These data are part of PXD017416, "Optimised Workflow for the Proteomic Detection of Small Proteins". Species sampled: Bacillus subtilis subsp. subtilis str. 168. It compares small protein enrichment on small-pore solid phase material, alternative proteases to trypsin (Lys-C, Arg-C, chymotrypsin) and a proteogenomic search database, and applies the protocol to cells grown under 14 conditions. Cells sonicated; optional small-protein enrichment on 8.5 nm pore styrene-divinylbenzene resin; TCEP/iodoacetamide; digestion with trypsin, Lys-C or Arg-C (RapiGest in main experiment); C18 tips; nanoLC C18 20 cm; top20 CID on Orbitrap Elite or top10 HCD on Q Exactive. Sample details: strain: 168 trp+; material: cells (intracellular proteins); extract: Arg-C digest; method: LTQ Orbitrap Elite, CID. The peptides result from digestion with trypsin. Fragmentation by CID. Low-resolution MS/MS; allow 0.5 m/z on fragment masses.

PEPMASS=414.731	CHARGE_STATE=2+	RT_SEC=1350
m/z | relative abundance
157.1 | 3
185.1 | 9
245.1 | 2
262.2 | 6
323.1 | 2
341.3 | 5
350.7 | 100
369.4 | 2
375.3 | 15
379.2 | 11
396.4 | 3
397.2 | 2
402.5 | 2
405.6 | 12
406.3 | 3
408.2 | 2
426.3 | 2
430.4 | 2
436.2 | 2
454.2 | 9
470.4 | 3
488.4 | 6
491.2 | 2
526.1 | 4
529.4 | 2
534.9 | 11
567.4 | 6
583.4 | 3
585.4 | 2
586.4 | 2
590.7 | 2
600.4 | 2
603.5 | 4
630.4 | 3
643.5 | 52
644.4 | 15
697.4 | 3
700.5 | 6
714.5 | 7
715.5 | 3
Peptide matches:
#1 AGPDLISR [0.99]
Formula: C35H61N11O12; Monoisotopic mass: 827.4501 Da; Bond coverage: 6 of 7; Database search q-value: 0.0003; Protein: Ribonuclease J1 (rnjA, Q45493); Observed mass: 827.447 Da; Termini: one end was not made by the enzyme; Stretches of unproven order: S7-R8
Explained peaks:
ion	m/z
y1-H2O	157.1
y2	262.2
b4	341.3
y6 2+	350.7
y3	375.3
y7 2+	379.2
precursor-H2O 2+	405.6
b5	454.2
y4-H2O	470.4
y4	488.4
b6	567.4
y5-H2O	585.4
y5	603.5
y6	700.5